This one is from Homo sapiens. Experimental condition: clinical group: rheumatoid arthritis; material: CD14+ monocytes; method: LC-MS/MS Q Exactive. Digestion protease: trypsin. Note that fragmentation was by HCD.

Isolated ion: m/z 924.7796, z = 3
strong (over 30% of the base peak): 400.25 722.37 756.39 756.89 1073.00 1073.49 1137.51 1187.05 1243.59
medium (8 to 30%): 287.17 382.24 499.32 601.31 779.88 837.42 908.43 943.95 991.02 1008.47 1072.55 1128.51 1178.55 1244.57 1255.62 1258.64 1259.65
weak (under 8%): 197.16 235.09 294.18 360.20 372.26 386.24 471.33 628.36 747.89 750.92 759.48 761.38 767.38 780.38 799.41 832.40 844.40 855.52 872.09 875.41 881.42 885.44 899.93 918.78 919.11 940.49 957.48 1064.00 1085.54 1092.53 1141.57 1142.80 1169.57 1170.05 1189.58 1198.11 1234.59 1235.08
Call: TGKIVEEEAQEDLEGLRGSQNEGAGR
Confidence in the match: very strong
Elemental formula: C112H186N36O46
Error: -5.5 ppm
Bonds covered: 13 of 25
Observed mass: 2771.317 Da
Residues whose order the peaks leave open: T1-G2, L13-E14, G15-E22, G23-R26
Peak assignments:
- b3, 287.17
- y4, 360.20
- a4, 372.26
- b4-H2O, 382.24
- b4, 400.25
- a5, 471.33
- b5, 499.32
- y12^2, 601.31
- b6, 628.36
- y14^2, 722.37
- y15^2, 779.88
- y16^2, 844.40
- y24^3, 872.09
- y17^2, 908.43
- parent-H2O^3, 918.78
- parent-NH3^3, 919.11
- y18^2, 943.95
- y19^2, 1008.47
- b10, 1085.54
- y21-H2O^2, 1128.51
- y21^2, 1137.51
- y22^2, 1187.05
- y23-H2O^2, 1234.59
- y23-NH3^2, 1235.08
- y23^2, 1243.59